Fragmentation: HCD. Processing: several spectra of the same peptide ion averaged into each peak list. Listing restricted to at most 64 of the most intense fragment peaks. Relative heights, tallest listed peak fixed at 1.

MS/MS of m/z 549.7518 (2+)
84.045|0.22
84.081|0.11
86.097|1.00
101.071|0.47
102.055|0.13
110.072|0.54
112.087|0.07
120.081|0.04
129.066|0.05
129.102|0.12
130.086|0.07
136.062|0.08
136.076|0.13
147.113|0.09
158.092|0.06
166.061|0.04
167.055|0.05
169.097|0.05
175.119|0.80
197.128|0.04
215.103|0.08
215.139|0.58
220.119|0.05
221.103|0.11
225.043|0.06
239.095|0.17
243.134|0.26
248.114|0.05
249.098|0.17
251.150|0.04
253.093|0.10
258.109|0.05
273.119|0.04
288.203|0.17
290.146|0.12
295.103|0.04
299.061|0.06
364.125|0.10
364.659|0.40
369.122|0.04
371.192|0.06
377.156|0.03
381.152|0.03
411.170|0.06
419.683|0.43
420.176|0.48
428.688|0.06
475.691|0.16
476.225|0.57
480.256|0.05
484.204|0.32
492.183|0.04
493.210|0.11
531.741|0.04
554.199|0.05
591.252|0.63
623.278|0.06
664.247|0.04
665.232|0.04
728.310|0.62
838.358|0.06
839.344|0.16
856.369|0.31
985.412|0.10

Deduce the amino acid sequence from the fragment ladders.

Precursor neutral mass is 1097.489 Da (m/z 549.7518, charge state 2+).

y series from the C-terminal end, starting value H2O + H+ (19.018):
y1 175.119: +156.101 = R
y2 290.146: +115.027 = D
y3 476.225: +186.079 = W
y4 591.252: +115.027 = D
y5 728.310: +137.058 = H
y6 856.369: +128.059 = Q
y7 985.412: +129.043 = E
Beyond the last y ion, up to the whole peptide (MH+): 113.08 = L/I

b ladder, read from the N-terminal end, beginning with a proton (1.007):
b2 243.134: +242.127 = a gap that could be E + L/I, or K + N
b3 371.192: +128.058 = Q
b5 623.278: +252.086 = a gap that could be D + H
What remains between the final b ion and the whole peptide (MH+, less water)? 457.21 = unidentified residues

LEQHDWDR, calculated mass 1097.489 Da, is the peptide that was matched. The ladders do not distinguish L from I.

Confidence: very strong
Ions assigned: {"84.05": "Imm-E-H2O", "86.10": "Imm-L/I", "101.07": "Imm-Q", "102.06": "Imm-E", "110.07": "Imm-H", "112.09": "Imm-R-NH3", "158.09": "y1-NH3", "175.12": "y1", "215.14": "a2", "243.13": "b2", "253.09": "int. HD", "258.11": "int. EQ", "273.12": "y2-NH3", "290.15": "y2", "364.66": "y5++", "371.19": "b3", "381.15": "int. QHD", "419.68": "y6-H2O++", "420.18": "y6-NH3++", "428.69": "y6++", "476.23": "y3", "484.20": "y7-H2O++", "493.21": "y7++", "554.20": "int. HDWD", "591.25": "y4", "623.28": "b5", "728.31": "y5", "838.36": "y6-H2O", "839.34": "y6-NH3", "856.37": "y6", "985.41": "y7"}